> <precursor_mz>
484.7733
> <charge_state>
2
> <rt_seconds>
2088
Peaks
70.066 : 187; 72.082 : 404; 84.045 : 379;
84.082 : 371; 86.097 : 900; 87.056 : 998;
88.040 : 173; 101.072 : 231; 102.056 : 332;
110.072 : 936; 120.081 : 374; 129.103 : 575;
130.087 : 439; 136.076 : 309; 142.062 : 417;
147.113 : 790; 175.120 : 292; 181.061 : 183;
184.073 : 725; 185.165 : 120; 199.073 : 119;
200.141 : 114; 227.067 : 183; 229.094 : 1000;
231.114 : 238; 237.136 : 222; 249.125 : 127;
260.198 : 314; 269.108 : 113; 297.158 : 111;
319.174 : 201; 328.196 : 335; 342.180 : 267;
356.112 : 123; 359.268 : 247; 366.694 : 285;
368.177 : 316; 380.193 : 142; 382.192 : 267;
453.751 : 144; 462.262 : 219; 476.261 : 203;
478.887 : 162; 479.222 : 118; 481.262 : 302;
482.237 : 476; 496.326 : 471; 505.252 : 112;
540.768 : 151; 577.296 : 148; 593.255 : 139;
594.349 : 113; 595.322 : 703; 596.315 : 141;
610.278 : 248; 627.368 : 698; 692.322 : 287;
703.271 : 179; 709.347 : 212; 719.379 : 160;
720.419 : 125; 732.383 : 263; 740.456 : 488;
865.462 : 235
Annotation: y1 = 147.113; y2 = 260.198; y3 = 359.268; y4 = 496.326; y5 = 627.368; y6 = 740.456; b2 = 229.094; b3 = 342.180; b5 = 610.278; b6 = 709.347; y1-H2O = 129.103; y1-NH3 = 130.087; b5-NH3 = 593.255; b6-NH3 = 692.322; a1 = 87.056; prec-NH3 2+ = 476.261; HV internal = 237.136; MH internal = 269.108; MHV internal = 368.177; LMH internal = 382.192; LMHV internal = 481.262; Imm-V = 72.082; Imm-K-NH3 = 84.082; Imm-L/I = 86.097; Imm-H = 110.072
Possible peptides: {"[+57.0215]-GNLMHVLK": 0.70}

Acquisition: Biological source: Homo sapiens. Recorded for this sample: strain: HEK293T; material: cells; genotype: overexpression of Flag-tagged human RIPK1; treatment: anti-Flag pull-down of Flag-RIPK1; extract: anti-Flag immunoprecipitate, in-gel tryptic digest. The digest was prepared with trypsin. The mass spectrometer used was Orbitrap Fusion, with HCD as the fragmentation method.